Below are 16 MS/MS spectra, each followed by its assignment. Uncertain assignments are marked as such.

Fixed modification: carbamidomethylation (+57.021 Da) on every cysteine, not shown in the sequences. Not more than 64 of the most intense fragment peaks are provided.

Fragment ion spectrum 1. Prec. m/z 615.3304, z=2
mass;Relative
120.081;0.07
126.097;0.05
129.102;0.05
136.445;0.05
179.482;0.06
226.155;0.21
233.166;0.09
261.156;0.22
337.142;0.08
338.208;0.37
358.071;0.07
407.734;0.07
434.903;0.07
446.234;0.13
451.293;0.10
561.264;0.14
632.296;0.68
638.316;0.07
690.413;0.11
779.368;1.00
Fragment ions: 120.081: imm F, 129.102: y1-H2O, 261.156: y2, 338.208: b3, 446.234: y4, 451.293: b4, 561.264: y5, 632.296: y6, 779.368: y7
Proposed peptides:
1) [Gln->pyro-Glu]-QLLLFADNANK | high
PTMs: cyclisation to pyroglutamate on the N-terminus | Cleavages seen: 6 of 10 | Measured neutral mass: 1228.646 Da

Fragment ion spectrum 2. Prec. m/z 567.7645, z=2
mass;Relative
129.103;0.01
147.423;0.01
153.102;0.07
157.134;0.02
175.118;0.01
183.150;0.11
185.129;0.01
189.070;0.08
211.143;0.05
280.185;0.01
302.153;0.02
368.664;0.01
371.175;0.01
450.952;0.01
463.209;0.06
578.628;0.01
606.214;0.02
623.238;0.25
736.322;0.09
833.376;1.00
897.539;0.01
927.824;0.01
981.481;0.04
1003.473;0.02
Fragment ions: 175.118: y1, 183.150: int(IP-CO), 189.070: b2, 211.143: int(IP), 302.153: b3, 368.664: y6++, 371.175: int(PIC), 463.209: y4, 606.214: y5-NH3, 623.238: y5, 736.322: y6, 833.376: y7, 1003.473: y9
Proposed peptides:
1) MGIPICGACR | high
PTMs: only the fixed ones | Cleavages seen: 7 of 9 | Measured neutral mass: 1133.514 Da

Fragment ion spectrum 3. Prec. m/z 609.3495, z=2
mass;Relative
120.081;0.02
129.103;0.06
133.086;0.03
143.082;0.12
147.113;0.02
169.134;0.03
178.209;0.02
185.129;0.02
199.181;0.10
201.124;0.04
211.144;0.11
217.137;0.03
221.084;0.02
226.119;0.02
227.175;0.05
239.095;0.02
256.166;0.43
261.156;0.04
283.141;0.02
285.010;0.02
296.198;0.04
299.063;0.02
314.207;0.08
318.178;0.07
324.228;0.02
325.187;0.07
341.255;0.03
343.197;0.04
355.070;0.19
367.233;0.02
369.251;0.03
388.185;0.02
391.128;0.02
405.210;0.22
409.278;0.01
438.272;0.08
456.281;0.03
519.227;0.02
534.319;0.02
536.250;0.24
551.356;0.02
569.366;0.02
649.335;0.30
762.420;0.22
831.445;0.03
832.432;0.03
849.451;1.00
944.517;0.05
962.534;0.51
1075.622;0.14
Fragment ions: 129.103: y1-H2O, 143.082: b2, 147.113: y1, 185.129: int(AL), 199.181: int(LL-CO), 201.124: int(LS), 227.175: int(LL), 256.166: b3, 261.156: y2, 296.198: int(LLS-H2O), 314.207: int(LLS), 318.178: y3, 341.255: a4, 369.251: b4, 388.185: y4-NH3, 405.210: y4, 438.272: b5-H2O, 456.281: b5, 519.227: y5-NH3, 536.250: y5, 551.356: b6-H2O, 569.366: b6, 649.335: y6, 762.420: y7, 831.445: y8-H2O, 832.432: y8-NH3, 849.451: y8, 944.517: y9-H2O, 962.534: y9, 1075.622: y10
Proposed peptides:
1) AALLSLLMSGNK | high
PTMs: none | Cleavages seen: 10 of 11 | Measured neutral mass: 1216.684 Da

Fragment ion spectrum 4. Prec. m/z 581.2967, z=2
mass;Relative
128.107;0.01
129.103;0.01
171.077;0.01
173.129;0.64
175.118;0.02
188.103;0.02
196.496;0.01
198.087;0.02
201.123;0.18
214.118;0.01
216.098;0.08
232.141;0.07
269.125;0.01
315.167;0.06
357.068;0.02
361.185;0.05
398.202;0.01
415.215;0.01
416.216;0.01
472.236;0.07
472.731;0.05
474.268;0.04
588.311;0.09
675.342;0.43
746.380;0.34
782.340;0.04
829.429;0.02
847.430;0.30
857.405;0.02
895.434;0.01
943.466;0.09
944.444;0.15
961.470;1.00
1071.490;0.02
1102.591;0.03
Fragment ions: 173.129: a2, 175.118: y1, 188.103: int(NT-CO), 198.087: int(NT-H2O), 201.123: b2, 214.118: int(VN), 216.098: int(NT), 232.141: y2, 315.167: b3, 361.185: y3, 398.202: b4-H2O, 415.215: y8-H2O++, 416.216: b4, 472.236: y9-H2O++, 474.268: y4, 588.311: y5, 675.342: y6, 746.380: y7, 847.430: y8, 943.466: y9-H2O, 944.444: y9-NH3, 961.470: y9
Proposed peptides:
1) TVNTASNIEGR | high
PTMs: none | Cleavages seen: 9 of 10 | From protein: Uncharacterized protein LOC113496305 (LOC113496305, A0A7E5VSC8) | Measured neutral mass: 1160.579 Da

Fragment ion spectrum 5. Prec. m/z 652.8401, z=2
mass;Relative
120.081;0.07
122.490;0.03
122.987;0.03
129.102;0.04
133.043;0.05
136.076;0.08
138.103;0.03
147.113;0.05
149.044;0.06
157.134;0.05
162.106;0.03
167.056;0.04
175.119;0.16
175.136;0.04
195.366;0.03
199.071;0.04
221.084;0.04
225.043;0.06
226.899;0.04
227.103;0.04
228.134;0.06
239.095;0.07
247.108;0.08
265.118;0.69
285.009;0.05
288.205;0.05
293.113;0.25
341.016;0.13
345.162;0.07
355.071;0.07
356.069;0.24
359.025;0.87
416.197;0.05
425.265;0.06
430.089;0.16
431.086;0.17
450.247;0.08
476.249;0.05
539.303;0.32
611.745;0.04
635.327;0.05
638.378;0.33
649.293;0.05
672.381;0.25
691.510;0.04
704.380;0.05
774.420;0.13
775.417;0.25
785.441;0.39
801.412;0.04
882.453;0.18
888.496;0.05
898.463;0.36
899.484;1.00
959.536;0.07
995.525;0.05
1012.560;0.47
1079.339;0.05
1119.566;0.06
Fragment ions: 120.081: imm F, 136.076: imm Y, 175.119: y1, 228.134: int(LN), 265.118: a2, 288.205: y2, 293.113: b2, 425.265: y3, 450.247: y7++, 539.303: y4, 638.378: y5, 649.293: b5-H2O, 785.441: y6, 882.453: y7-NH3, 899.484: y7, 995.525: y8-NH3, 1012.560: y8
Proposed peptides:
1) EYLNFVNHIR | high
PTMs: none | Cleavages seen: 8 of 9 | From protein: Uncharacterized protein LOC113492017 isoform X1 (LOC113492017, A0A7E5V9X3) | Measured neutral mass: 1303.666 Da

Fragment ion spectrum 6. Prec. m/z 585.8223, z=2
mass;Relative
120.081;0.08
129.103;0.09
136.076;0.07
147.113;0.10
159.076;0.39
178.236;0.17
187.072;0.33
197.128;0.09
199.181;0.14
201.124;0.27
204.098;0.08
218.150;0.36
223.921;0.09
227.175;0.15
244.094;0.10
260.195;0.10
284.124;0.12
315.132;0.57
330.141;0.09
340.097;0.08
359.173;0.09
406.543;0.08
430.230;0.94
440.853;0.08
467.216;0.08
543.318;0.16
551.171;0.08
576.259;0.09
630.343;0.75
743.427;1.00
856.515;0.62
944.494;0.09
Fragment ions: 129.103: y1-H2O, 147.113: y1, 159.076: a2, 187.072: b2, 199.181: int(IL-CO), 201.124: y2-NH3, 218.150: y2, 227.175: int(IL), 284.124: int(PDA), 315.132: b3, 430.230: y4, 543.318: y5, 630.343: y6, 743.427: y7, 856.515: y8
Proposed peptides:
1) DAQILSLPDAK | high
PTMs: none | Cleavages seen: 8 of 10 | From protein: Nidogen-1 isoform X1 (LOC113497286, A0A7E5VWB2) | Measured neutral mass: 1169.630 Da

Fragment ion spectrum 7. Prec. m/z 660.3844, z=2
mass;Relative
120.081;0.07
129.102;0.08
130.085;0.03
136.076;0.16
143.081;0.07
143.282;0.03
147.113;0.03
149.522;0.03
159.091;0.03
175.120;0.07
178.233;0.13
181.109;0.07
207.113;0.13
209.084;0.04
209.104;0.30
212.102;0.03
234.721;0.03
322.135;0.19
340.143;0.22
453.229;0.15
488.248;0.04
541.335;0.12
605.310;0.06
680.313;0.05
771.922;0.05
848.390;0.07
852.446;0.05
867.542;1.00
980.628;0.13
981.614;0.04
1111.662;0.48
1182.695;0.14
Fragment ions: 143.081: int(AA), 175.120: y1, 181.109: a2, 209.104: b2, 322.135: b3-H2O, 340.143: b3, 453.229: b4, 867.542: y9, 980.628: y10, 1111.662: y11, 1182.695: y12
Proposed peptides:
1) HAMLPAAAAVLVR | fairly high
PTMs: none | Cleavages seen: 5 of 12 | From protein: Focadhesin (LOC113502243, A0A7E5WGK3) | Measured neutral mass: 1318.754 Da

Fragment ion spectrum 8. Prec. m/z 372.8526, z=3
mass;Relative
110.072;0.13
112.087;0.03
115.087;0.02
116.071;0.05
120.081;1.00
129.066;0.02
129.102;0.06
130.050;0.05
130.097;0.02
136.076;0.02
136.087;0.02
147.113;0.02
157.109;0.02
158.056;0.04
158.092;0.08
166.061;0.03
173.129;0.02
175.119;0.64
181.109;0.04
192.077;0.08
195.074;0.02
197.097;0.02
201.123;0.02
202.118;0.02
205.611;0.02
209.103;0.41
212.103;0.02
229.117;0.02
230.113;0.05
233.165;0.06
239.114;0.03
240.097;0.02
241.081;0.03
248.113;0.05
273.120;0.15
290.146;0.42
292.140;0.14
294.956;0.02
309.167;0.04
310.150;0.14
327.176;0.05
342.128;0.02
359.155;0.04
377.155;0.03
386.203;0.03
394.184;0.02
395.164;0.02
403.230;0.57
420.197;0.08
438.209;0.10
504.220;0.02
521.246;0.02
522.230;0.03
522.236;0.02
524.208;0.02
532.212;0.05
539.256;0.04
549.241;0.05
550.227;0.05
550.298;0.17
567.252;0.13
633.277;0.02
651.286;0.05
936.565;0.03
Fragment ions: 110.072: imm H, 112.087: imm R-NH3, 120.081: imm F, 157.109: y1-H2O, 158.092: y1-NH3, 175.119: y1, 181.109: a2, 201.123: int(ID-CO), 202.118: y3++, 209.103: b2, 212.103: int(TQ-H2O), 229.117: int(ID), 230.113: int(TQ), 239.114: int(HT), 273.120: y2-NH3, 290.146: y2, 292.140: b3-H2O, 310.150: b3, 359.155: int(TQE), 386.203: y3-NH3, 403.230: y3, 420.197: b4-H2O, 438.209: b4, 539.256: a5, 549.241: b5-H2O, 550.227: b5-NH3, 550.298: y4, 567.252: b5
Proposed peptides:
1) AHTQEFIDR | high
PTMs: none | Cleavages seen: 7 of 8 | Measured neutral mass: 1115.536 Da

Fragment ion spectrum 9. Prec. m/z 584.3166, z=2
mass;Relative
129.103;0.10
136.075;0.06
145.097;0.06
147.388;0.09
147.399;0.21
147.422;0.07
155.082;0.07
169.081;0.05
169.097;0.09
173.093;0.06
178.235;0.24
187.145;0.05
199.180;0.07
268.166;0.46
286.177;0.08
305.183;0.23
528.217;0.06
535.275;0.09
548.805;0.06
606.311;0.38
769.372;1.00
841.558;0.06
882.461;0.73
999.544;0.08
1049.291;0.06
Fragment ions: 129.103: y1-H2O, 136.075: imm Y, 145.097: a2, 155.082: b2-H2O, 173.093: b2, 268.166: b3-H2O, 286.177: b3, 305.183: y3, 535.275: y5, 548.805: y10++, 606.311: y6, 769.372: y7, 882.461: y8
Proposed peptides:
1) ATILYATETGK | high
PTMs: none | Cleavages seen: 7 of 10 | From protein: Nitric oxide synthase (LOC113504511, A0A7E5WPE7) | Measured neutral mass: 1166.619 Da

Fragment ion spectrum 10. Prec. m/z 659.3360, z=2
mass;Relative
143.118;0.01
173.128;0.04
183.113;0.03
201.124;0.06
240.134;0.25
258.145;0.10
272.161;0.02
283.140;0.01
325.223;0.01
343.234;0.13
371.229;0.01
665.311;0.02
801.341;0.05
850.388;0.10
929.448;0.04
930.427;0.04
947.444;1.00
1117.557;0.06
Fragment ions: 173.128: a2, 183.113: b2-H2O, 201.124: b2, 240.134: b3-H2O, 258.145: b3, 272.161: int(TGL), 283.140: int(PGQ), 343.234: a4, 371.229: b4, 665.311: y6, 850.388: y8, 947.444: y9, 1117.557: y11
Proposed peptides:
1) VTGLPGQNTTSDK | fairly high
PTMs: none | Cleavages seen: 5 of 12 | From protein: RNA-binding protein NOB1 (LOC113493801, A0A7E5VH95) | Measured neutral mass: 1316.657 Da

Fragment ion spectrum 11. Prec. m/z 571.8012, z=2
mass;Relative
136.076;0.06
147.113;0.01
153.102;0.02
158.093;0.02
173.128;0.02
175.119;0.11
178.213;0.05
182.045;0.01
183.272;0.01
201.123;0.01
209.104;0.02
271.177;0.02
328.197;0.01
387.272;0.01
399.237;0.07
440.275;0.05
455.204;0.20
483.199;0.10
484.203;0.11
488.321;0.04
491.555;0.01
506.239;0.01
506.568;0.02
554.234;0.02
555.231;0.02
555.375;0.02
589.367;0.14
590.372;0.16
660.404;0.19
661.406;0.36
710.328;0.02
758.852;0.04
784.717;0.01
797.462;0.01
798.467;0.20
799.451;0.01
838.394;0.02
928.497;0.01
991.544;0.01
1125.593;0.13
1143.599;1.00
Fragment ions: 136.076: imm Y, 158.093: y1-NH3, 175.119: y1, 271.177: y2-NH3, 387.272: y3, 399.237: y7++, 455.204: a4, 483.199: b4, 488.321: y4, 554.234: b5, 589.367: y5, 660.404: y6, 797.462: y7
Proposed peptides:
1) [Gln->pyro-Glu]-QAYHATTVIR | high
PTMs: cyclisation to pyroglutamate on the N-terminus | Cleavages seen: 6 of 9 | Measured neutral mass: 1141.588 Da

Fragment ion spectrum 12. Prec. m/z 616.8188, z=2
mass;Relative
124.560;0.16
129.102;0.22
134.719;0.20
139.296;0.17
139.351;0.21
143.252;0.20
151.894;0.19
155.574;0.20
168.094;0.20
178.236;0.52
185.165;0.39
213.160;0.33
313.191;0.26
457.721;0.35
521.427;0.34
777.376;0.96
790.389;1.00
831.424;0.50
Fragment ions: 185.165: a2, 213.160: b2, 790.389: y7
Proposed peptides:
1) LVTEPSM[Oxidation]VNAR | low
Measured neutral mass: 1231.623 Da

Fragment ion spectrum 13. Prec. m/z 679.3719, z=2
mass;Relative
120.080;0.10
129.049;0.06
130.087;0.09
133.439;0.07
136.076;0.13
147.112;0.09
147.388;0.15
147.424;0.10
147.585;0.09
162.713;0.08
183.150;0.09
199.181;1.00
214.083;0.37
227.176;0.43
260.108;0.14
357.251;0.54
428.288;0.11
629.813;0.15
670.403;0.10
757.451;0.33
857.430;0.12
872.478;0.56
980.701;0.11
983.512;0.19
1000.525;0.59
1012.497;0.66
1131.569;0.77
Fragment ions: 130.087: y1-NH3, 147.112: y1, 199.181: a2, 227.176: b2, 260.108: int(MQ), 357.251: y3, 428.288: y4, 670.403: y6, 757.451: y7, 872.478: y8, 983.512: y9-NH3, 1000.525: y9, 1131.569: y10
Proposed peptides:
1) LIMQDSIEAPLK | high
PTMs: none | Cleavages seen: 8 of 11 | From protein: Uncharacterized protein LOC113495375 (LOC113495375, A0A7E5VNW9) | Measured neutral mass: 1356.729 Da

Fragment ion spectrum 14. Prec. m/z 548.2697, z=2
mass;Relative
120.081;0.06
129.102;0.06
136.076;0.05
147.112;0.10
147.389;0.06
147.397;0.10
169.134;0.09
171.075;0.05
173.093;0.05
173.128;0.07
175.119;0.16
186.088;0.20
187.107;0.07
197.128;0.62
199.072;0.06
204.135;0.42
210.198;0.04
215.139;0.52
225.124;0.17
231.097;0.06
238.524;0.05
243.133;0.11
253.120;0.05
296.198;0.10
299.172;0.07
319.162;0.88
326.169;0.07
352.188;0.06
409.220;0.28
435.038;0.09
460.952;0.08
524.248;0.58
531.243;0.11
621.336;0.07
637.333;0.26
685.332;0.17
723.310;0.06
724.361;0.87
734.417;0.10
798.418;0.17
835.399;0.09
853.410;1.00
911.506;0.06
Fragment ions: 120.081: imm F, 175.119: y1, 215.139: a2, 225.124: b2-H2O, 243.133: b2, 409.220: y3, 524.248: y4, 637.333: y5, 724.361: y6, 835.399: y7-H2O, 853.410: y7
Proposed peptides:
1) ELESLDSFR | high
PTMs: none | Cleavages seen: 6 of 8 | From protein: Gem-associated protein 2 (LOC113497005, A0A7E5VVT4) | Measured neutral mass: 1094.525 Da

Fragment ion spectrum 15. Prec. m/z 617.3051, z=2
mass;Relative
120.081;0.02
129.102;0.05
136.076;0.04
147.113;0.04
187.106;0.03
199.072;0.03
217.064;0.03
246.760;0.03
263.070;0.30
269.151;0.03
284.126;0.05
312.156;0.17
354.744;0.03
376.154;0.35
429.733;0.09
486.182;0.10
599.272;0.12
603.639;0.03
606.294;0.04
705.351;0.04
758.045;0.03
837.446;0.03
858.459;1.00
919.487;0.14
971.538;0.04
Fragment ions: 129.102: y1-H2O, 147.113: y1, 199.072: b2-CH4SO, 263.070: b2, 312.156: b3-CH4SO, 376.154: b3, 429.733: y8++, 486.182: int(PGSDE), 599.272: int(PGSDEI), 858.459: y8, 971.538: y9
Proposed peptides:
1) M[Oxidation]DLPGSDEILK | fairly high
PTMs: oxidation on M1 | Cleavages seen: 3 of 10 | From protein: GTP-binding protein 10 homolog (LOC113504435, A0A7E5WQ93) | Measured neutral mass: 1232.596 Da

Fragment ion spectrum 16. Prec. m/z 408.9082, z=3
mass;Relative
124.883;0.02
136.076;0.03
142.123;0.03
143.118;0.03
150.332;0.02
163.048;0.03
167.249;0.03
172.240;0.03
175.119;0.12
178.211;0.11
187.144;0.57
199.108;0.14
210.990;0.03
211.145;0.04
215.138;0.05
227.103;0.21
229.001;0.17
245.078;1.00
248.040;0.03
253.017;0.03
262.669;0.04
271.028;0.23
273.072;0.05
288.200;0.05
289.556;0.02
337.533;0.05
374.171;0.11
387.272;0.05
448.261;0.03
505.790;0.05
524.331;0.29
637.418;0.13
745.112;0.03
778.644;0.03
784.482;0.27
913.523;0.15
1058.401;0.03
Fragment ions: 175.119: y1, 187.144: a2, 199.108: int(PE-CO), 211.145: int(LP), 215.138: b2, 227.103: int(PE), 262.669: y4++, 288.200: y2, 337.533: y8+++, 374.171: int(PEF), 387.272: y3, 448.261: y7-H2O++, 505.790: y8++, 524.331: y4, 637.418: y5, 784.482: y6, 913.523: y7
Proposed peptides:
1) TLPEFIHVLR | high
PTMs: none | Cleavages seen: 8 of 9 | Measured neutral mass: 1223.703 Da

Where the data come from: The study covers Spodoptera frugiperda and Trichoplusia ni. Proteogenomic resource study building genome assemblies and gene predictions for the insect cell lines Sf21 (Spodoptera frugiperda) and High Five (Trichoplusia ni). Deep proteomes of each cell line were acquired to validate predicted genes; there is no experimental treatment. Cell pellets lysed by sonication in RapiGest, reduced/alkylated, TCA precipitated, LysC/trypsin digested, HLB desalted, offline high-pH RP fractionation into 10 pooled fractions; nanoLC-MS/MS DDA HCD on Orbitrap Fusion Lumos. Enzyme used for proteolysis: trypsin. Multiply charged fragments may be listed at their singly charged m/z, since the data were charge-deconvoluted.